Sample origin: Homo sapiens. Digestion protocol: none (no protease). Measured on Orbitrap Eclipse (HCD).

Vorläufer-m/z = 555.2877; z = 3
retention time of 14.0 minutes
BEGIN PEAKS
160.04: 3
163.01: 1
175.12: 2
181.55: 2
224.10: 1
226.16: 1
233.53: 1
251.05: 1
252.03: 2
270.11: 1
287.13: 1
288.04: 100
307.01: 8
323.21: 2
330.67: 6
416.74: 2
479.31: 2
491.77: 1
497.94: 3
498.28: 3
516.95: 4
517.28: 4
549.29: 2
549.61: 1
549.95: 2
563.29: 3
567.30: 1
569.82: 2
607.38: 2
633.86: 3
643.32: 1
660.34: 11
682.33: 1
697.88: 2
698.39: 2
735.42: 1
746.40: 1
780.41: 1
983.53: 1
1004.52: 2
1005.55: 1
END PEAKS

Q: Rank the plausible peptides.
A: DGPQQRPPKPGGHHR - 0.99

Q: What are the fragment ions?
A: y6 660.34, y6^2 330.67, y14^3 13C 517.28, y14^3 516.95, y13^3 13C 498.28, y13^3 497.94, y11^2 633.86, y5 563.29, y1 175.12, y12^2 13C 698.39, y10^2 569.82, b9 1004.52, y12^2 697.88, prec-NH3^3 13C 549.95, prec-H2O^3 549.29, b3 270.11, prec-NH3^3 549.61, y13^2 746.40, y9^2 491.77, b6 682.33